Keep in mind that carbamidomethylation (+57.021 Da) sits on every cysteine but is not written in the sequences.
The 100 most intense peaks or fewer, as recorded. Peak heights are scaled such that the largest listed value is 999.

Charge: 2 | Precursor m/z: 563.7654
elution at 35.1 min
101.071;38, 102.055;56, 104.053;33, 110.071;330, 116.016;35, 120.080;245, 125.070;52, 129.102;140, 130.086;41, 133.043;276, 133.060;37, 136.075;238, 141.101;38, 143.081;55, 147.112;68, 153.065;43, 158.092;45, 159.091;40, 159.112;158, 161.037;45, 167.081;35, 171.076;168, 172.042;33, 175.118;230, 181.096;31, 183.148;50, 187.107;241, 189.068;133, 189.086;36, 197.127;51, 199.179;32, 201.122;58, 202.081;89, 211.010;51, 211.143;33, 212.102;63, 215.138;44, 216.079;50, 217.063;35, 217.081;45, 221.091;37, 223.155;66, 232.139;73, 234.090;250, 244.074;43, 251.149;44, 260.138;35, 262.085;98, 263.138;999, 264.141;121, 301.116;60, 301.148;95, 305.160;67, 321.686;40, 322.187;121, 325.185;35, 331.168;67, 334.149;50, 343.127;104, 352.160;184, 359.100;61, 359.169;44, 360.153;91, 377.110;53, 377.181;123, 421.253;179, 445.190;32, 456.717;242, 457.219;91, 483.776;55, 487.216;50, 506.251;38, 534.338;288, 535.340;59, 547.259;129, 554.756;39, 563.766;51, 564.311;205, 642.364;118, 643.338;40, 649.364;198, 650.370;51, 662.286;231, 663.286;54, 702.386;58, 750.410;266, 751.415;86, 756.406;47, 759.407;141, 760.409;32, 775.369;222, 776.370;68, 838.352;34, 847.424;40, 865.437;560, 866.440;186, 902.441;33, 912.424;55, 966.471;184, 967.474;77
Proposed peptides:
- DVHIDWEGR (prob. 99%)
Modified residues: none
Share of listed intensity explained: 23%
Cleavages seen: 7 of 8
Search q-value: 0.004
Source protein: Fasciclin-2-like isoform X1 (LOC116302270, A0A6P8ILU3)
Residues: 193-201
Observed mass: 1125.516 Da
Order not shown by the fragments: W6-E7
Explained peaks:
ion	m/z
immonium E	102.055
immonium H	110.071
y1-NH3	158.092
immonium W	159.091
y1	175.118
a2	187.107
y2	232.139
b3-H2O	334.149
b3	352.160
y7++	456.717
y7++ 13C	457.219
y8++	506.251
y4	547.259
prec-H2O++	554.756
prec++	563.766
y5	662.286
y5 13C	663.286
y6	775.369
y6 13C	776.370
y7	912.424

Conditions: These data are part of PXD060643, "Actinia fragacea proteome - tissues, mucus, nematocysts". Biological source: Actinia fragacea. Recorded for this sample: extract: SDT buffer protein extract, trypsin digest. Proteins were cut into peptides with trypsin. Tandem mass spectra were obtained on Q Exactive HF.